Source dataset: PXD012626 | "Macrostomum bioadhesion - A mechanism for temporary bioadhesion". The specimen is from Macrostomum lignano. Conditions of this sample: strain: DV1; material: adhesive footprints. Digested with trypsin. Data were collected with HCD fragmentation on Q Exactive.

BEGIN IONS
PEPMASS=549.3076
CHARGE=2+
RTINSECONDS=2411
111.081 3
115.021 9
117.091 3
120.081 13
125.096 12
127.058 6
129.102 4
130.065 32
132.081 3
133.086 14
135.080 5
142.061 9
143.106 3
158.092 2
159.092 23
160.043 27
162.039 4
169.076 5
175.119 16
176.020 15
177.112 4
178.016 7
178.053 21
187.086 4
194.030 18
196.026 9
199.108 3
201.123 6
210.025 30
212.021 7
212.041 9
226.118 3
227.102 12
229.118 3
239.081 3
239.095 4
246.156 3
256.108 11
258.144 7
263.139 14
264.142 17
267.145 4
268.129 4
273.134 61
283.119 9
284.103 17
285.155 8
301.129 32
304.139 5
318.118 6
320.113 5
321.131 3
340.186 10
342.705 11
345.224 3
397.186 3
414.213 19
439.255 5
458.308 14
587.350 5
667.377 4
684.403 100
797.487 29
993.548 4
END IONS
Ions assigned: 175.119 = y1; 246.156 = y2; 345.224 = y3; 458.308 = y4; 587.350 = y5; 684.403 = y6; 342.705 = y6²⁺; 797.487 = y7; 301.129 = b2; 414.213 = b3; 158.092 = y1-NH3; 667.377 = y6-NH3; 283.119 = b2-H2O; 284.103 = b2-NH3; 397.186 = b3-NH3; 273.134 = a2; 199.108 = PE-CO internal; 227.102 = PE internal; 340.186 = LPE internal; 439.255 = PEIV internal; 159.092 = immonium W
Proposed sequence: NWLPEIVAR
Estimated probability: 99%
Formula: C51H80N14O13
Error: -2.1 ppm
Explained intensity: 50%
Bond coverage: 7 of 8
Precursor neutral mass: 1096.601 Da
Order taken from the database: N1-W2